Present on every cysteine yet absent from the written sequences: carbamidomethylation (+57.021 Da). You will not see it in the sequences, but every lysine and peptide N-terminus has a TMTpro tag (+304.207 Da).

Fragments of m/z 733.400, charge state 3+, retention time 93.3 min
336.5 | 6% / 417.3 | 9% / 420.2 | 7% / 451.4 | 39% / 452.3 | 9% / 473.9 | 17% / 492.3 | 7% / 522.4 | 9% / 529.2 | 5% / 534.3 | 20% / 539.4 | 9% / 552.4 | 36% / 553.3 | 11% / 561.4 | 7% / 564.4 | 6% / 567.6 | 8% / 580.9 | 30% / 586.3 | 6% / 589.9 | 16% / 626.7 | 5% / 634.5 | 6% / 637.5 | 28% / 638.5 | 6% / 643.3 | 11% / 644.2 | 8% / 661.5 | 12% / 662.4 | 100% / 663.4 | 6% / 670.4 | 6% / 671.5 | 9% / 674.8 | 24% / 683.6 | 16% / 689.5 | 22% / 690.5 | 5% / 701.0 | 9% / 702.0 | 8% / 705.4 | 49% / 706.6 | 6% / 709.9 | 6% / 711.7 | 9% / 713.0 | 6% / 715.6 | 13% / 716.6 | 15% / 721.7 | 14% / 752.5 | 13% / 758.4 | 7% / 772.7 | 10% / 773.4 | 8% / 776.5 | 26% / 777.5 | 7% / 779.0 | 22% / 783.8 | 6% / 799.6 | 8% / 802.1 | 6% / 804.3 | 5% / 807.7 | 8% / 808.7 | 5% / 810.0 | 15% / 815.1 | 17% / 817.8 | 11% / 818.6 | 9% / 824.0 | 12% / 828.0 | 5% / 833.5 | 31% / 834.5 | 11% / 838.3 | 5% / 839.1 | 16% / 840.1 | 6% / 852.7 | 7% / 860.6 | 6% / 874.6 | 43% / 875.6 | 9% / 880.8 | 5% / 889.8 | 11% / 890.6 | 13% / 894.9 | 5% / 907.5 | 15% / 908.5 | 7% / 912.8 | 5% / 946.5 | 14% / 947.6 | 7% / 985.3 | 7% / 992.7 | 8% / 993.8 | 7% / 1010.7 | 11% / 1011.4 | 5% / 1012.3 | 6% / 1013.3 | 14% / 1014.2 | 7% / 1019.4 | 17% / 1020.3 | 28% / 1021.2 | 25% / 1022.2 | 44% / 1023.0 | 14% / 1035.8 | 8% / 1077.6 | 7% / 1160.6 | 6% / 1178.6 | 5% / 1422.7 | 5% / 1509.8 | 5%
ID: DLANDIMTLMSHTK (prob. 99%)
Mods: only the fixed ones
Elemental formula: C82[13C]14H162N20[15N]4O29S2
Share of listed intensity explained: 39%
Cleavages seen: 10 of 13
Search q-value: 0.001
From protein: AP-3 complex subunit delta-1 (AP3D1, O14617)
Organism: Homo sapiens
Neutral mass: 2197.178 Da
Peak assignments: 874.6 b13^2 | 451.4 y1 | 552.4 y2 | 833.5 b5 or y12^2 | 580.9 b8-18^2 | 637.5 b9-18^2 | 776.5 y4 | 689.5 y3 | 534.3 y2-18 | 815.1 b12-18^2 | 473.9 b6^2 | 589.9 b8^2 | 683.6 y9^2 | 907.5 y5 | 946.5 b6 | 824.0 b12^2 | 553.3 y2+i | 671.5 y3-18 | 452.3 y1+i | 539.4 b7^2 | 908.5 y5+i | 1077.6 b7 | 758.4 y4-18 | 420.2 b1 | 947.6 b6+i | 777.5 y4+i | 561.4 y7^2 | 1160.6 b8-18 | 586.3 b3-18 | 1422.7 b10 | 690.5 y3+i | 1178.6 b8 | 1509.8 b11

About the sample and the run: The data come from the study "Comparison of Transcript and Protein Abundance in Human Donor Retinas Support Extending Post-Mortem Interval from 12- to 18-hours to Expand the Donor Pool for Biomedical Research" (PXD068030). The sample was obtained from Homo sapiens. Recorded for this sample: material: retina (macular punch inferior to fovea); mixed in multiplex: post-mortem interval 12 h and 18 h, 7 donors; fraction: high pH fraction 34% acetonitrile. The protease here was trypsin. Fragmentation: CID; instrument: Orbitrap Eclipse. Low-resolution MS/MS; allow 0.5 m/z on fragment masses.